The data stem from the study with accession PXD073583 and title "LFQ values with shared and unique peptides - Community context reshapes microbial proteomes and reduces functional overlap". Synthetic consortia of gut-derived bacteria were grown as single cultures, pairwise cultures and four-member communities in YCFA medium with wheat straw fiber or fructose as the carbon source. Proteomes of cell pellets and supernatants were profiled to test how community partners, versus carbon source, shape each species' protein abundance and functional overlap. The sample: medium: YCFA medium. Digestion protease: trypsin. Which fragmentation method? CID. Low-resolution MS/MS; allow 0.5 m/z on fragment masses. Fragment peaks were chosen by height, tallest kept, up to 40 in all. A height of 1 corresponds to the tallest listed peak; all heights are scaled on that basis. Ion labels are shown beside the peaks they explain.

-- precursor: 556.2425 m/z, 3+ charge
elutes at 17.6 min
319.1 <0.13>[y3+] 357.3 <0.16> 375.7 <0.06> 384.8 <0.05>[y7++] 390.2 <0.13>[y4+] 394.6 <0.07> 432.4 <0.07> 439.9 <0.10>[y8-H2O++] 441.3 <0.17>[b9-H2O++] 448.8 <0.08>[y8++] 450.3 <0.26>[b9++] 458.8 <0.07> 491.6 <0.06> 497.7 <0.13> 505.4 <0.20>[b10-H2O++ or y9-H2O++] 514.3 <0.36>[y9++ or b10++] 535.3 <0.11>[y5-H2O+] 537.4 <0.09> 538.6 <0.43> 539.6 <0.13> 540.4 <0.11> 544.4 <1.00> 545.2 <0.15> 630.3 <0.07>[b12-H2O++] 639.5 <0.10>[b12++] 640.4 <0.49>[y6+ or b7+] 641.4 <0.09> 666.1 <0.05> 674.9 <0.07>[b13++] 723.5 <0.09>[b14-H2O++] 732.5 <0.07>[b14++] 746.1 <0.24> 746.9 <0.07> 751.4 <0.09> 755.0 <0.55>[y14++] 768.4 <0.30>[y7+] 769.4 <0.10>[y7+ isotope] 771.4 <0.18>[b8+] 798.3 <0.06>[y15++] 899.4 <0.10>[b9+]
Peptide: ASSAHEGMQQSYAN[Deamidated]GK
Conf.: 0.98
Alternative assignments: n/a
Molecular formula: C67H103N21O27S | Calculated mass: 1665.7053 Da | Error: +0.2 ppm | Explained intensity: 55% | Cleavages seen: 7 of 15 | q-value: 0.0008 | Source protein: 2,3-bisphosphoglycerate-independent phosphoglycerate mutase (gpmI, A0A1M5QFC0) | Position in protein: 214-229 | Protein's organism: Butyrivibrio fibrisolvens | Neutral mass: 1665.706 Da | Order taken from the database: S3-M8, Q10-Y12, G15-K16